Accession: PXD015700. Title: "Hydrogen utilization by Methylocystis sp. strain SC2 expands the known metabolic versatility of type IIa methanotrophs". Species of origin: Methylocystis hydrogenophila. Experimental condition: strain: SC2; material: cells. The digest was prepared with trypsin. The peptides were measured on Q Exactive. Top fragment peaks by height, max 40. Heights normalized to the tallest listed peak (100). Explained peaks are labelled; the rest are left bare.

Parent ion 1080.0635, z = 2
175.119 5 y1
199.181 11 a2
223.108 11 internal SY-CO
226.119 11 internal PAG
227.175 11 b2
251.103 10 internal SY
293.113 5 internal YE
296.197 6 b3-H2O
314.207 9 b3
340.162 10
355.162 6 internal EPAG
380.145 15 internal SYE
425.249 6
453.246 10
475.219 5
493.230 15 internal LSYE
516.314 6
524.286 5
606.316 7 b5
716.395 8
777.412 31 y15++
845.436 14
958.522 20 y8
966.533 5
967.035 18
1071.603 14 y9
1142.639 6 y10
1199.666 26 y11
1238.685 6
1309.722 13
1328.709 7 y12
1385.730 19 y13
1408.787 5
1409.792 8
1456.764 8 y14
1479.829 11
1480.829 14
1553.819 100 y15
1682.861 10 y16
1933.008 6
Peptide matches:
#1 LLSYEPAGEGALVEAEILER, almost certain
PTMs: none; Formula: C96H155N23O33; Explained intensity: 71%; Source protein: UDP-N-acetylmuramoyl-tripeptide--D-alanyl-D-alanine ligase (murF, A0ABX6EK33); Residues the ladder does not order: V13-E19